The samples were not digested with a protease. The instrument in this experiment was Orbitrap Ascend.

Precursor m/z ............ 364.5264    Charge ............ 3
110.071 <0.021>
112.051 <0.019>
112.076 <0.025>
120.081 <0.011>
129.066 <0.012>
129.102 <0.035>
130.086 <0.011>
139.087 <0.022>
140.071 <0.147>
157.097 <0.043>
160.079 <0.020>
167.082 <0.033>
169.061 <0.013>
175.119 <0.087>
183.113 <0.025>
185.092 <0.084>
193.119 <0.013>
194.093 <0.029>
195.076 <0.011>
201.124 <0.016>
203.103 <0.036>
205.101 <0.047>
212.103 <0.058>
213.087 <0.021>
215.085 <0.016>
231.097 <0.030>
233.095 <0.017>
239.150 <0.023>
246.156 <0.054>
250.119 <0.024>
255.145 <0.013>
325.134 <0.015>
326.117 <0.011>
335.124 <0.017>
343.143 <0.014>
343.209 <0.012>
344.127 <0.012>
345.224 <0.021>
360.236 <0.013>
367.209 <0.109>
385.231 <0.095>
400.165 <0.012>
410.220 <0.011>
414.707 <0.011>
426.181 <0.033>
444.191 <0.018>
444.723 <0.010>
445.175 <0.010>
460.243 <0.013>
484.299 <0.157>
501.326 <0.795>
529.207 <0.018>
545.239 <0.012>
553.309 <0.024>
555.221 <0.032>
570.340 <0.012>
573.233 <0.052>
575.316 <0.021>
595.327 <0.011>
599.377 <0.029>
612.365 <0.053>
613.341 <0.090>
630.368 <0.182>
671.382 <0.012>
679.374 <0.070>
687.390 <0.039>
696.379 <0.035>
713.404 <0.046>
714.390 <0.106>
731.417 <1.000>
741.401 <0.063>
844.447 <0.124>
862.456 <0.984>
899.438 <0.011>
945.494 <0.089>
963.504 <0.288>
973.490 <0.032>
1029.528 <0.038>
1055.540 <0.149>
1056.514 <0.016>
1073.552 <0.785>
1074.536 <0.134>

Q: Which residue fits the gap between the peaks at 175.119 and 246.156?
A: Gap of 71.037 observed, consistent with residue mass 71.037 for alanine (A).

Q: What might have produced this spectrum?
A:
  QTMTEVRAR (0.99)

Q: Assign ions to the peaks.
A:
175.119 → y1
246.156 → y2
501.326 → y4
630.368 → y5
731.417 → y6
862.456 → y7
963.504 → y8
385.231 → y3-NH3
193.119 → y3-NH3²⁺
484.299 → y4-NH3
613.341 → y5-NH3
713.404 → y6-H2O
714.390 → y6-NH3
844.447 → y7-H2O
945.494 → y8-H2O
212.103 → b2-H2O
213.087 → b2-NH3
343.143 → b3-H2O
344.127 → b3-NH3
444.191 → b4-H2O
445.175 → b4-NH3
573.233 → b5-H2O
414.707 → b7-H2O²⁺
899.438 → b8-H2O
203.103 → int. TE-CO
205.101 → int. TM-CO
215.085 → int. TM-H2O
231.097 → int. TE
233.095 → int. TM